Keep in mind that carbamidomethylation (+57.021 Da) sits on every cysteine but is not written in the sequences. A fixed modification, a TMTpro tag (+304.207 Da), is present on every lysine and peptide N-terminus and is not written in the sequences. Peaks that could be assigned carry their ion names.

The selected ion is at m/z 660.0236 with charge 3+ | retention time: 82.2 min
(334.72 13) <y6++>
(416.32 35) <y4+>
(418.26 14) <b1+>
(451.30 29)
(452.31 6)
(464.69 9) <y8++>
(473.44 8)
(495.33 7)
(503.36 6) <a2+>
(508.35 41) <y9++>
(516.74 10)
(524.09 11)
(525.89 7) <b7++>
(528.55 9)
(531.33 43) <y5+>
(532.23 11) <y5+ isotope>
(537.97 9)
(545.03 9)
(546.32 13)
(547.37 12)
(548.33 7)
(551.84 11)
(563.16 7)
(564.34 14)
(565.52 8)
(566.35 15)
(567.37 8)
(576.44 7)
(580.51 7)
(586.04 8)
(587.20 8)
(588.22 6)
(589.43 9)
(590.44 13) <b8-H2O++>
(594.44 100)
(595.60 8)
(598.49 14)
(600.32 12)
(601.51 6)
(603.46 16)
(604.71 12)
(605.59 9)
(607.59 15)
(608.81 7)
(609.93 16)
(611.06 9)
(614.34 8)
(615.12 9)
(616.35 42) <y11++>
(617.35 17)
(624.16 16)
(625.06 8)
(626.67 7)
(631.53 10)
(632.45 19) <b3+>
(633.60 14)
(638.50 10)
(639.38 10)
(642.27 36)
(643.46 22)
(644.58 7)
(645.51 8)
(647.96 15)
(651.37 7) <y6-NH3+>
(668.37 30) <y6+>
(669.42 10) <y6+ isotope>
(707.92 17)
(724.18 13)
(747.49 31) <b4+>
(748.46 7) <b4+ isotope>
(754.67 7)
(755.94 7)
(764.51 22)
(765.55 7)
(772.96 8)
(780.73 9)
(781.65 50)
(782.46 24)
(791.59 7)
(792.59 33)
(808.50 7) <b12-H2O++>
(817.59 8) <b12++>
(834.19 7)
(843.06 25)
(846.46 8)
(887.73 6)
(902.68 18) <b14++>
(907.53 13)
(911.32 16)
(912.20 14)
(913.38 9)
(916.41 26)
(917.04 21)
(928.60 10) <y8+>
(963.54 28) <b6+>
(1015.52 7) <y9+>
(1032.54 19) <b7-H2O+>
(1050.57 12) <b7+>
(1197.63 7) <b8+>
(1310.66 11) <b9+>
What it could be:
  LITDTDSFLHDAGLR: 0.99
Mods: only the fixed ones
Intensity explained: 31%
Bonds covered: 11 of 14
Protein: Microtubule cross-linking factor 1 (MTCL1, Q9Y4B5)
Species: Homo sapiens
Precursor neutral mass: 1977.049 Da
Residues the ladder does not order: I2-T3, T5-D6, G13-L14

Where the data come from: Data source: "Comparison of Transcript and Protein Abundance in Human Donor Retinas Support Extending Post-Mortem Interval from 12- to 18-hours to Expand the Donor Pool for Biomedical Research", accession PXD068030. Sample: Homo sapiens. Sample conditions: material: retina (macular punch inferior to fovea); mixed in multiplex: post-mortem interval 12 h and 18 h, 7 donors; fraction: high pH fraction 26% acetonitrile. The digest was prepared with trypsin. Measured on Orbitrap Eclipse (CID). MS2 resolution: low (0.5 m/z tolerance).